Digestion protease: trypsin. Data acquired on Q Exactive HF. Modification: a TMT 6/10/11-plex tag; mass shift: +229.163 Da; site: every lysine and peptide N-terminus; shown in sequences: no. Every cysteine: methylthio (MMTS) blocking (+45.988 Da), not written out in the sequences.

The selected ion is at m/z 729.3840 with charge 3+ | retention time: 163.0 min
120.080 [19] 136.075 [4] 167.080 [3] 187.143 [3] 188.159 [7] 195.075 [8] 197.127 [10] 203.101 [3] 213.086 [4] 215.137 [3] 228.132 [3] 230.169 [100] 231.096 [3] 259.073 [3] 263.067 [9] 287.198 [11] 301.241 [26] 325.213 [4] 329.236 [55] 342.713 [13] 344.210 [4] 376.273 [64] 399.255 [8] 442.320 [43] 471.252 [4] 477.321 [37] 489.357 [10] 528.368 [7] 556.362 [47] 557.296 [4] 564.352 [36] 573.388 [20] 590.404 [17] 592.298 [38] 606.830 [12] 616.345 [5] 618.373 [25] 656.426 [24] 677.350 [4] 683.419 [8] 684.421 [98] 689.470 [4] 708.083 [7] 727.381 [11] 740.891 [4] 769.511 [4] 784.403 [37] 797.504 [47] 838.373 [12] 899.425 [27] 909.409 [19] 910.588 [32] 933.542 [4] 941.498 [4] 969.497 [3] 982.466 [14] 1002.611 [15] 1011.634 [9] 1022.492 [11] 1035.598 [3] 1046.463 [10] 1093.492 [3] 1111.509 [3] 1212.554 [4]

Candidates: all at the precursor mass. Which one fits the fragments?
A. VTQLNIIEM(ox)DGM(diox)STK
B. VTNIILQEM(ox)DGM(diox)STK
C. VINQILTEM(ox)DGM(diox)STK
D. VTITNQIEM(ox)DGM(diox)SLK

Option: C; peptide: VINQILTEM(ox)DGM(diox)STK. Count the b and y ions that match: 9 for A, 9 for B, 14 for C and 3 for D.

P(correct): 0.90
Assignments:
376.273: y1+ +K
477.321: y2+ +T
564.352: y3+ +S
727.381: y4+ +M(diox)
784.403: y5+ +G
899.425: y6+ +D
1046.463: y7+ +M(ox)
329.236: b1+ +V
442.320: b2+ +I
556.362: b3+ +N
684.421: b4+ +Q
797.504: b5+ +I
910.588: b6+ +L
1011.634: b7+ +T
982.466: y7-CH4SO+
1111.509: y8-CH4SO+
1212.554: y9-CH4SO+
301.241: a1+
528.368: a3+
656.426: a4+
769.511: a5+
187.143: internal LT-CO
197.127: internal LT-H2O
203.101: internal TE-CO
213.086: internal TE-H2O
215.137: internal LT
228.132: internal IN
231.096: internal TE
263.067: internal M(ox)D
230.169: cleaved tag